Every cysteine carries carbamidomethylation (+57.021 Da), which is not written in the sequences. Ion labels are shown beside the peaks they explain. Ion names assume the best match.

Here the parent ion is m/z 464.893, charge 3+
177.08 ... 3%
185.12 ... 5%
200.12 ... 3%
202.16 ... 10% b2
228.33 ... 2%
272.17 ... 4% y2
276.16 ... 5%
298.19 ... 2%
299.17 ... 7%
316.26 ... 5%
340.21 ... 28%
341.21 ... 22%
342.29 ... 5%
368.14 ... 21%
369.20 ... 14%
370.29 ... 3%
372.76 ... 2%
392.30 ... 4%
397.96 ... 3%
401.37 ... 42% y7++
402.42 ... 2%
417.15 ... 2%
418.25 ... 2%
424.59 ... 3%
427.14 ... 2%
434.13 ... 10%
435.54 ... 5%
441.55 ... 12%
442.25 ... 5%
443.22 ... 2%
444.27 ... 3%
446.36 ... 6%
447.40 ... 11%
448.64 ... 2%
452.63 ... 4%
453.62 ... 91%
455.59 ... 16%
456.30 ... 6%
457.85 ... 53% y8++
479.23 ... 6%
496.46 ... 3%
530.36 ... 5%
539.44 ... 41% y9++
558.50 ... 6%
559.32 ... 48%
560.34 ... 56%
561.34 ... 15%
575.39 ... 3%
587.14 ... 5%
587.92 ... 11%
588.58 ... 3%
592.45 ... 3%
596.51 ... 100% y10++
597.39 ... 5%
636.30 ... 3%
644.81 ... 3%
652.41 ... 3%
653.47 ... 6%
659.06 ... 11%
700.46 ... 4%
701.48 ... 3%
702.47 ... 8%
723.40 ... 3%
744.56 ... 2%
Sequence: SNNYLGFTSHPR 0.99
Calculated monoisotopic mass: 1391.6582 Da | Backbone bonds with an ion: 5 of 11 | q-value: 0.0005 | From protein: 8-amino-7-oxononanoate synthase 1 (kbl, O31777) | Protein positions: 47-58 | Organism: Bacillus subtilis | Precursor neutral mass: 1391.657 Da | Termini: one end was not made by the enzyme | Residues the ladder does not order: S1-N2, G6-H10, P11-R12

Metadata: Sample source (organism): Bacillus subtilis subsp. subtilis str. 168. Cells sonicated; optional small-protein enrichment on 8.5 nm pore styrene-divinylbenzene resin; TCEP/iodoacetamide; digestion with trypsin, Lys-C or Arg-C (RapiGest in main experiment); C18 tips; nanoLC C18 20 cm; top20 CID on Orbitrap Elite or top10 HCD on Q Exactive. The sample: strain: 168 trp+; material: cells; extract: trypsin digest; method: LTQ Orbitrap Elite, CID. For digestion, trypsin was used. Fragmentation technique: CID. Expect fragment mass errors of up to 0.5 m/z.